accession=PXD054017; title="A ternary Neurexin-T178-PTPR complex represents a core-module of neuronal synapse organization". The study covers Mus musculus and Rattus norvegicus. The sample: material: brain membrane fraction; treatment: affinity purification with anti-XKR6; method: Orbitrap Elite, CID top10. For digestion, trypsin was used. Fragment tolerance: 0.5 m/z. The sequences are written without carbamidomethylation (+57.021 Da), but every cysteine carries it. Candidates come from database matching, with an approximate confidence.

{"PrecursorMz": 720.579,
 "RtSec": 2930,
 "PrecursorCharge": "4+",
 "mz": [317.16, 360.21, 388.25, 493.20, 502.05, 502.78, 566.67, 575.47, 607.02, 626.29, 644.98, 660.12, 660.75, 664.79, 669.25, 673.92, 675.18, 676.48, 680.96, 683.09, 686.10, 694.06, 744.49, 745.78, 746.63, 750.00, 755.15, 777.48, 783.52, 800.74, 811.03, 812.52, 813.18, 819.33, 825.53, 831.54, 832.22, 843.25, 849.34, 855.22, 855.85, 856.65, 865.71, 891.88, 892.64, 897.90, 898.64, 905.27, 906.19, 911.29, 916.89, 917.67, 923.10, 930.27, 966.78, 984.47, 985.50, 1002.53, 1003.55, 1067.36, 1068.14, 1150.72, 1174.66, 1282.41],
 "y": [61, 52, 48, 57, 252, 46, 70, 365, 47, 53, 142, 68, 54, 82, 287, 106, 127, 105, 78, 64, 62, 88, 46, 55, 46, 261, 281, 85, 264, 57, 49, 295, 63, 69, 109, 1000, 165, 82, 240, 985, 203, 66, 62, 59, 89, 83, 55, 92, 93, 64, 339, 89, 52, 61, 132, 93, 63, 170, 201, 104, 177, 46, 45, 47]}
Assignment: MGQAGSTISNSHAQ[Deamidated]PFDFPDDSQNAKK (toss-up); or MGQAGSTISNSHAQPFDFPDDSQN[Deamidated]AKK (long shot); or MGQAGSTISNSHAQPFDFPDDSQ[Deamidated]NAKK (long shot); or MGQAGSTISN[Deamidated]SHAQPFDFPDDSQNAKK (long shot)
Protein: Gap junction alpha-1 protein (Gja1, P23242); Residues: 320-346; Protein's organism: Mus musculus
Annotation (best match): y6 at 675.18; y8 at 905.27; y9 at 1002.53; y9++ at 502.05; y10++ at 575.47; y13++ at 755.15; y14++ at 819.33; y17++ at 966.78; y17+++ at 644.98; y19++ at 1067.36; y20+++ at 750.00; y21++ at 1174.66; y21+++ at 783.52; y22+++ at 812.52; y23+++ at 831.54; y24++ at 1282.41; y25+++ at 897.90; y26+++ at 916.89; b3 at 317.16; b4 at 388.25; y9-H2O at 984.47; a4 at 360.21; y15++ or y24+++ at 855.22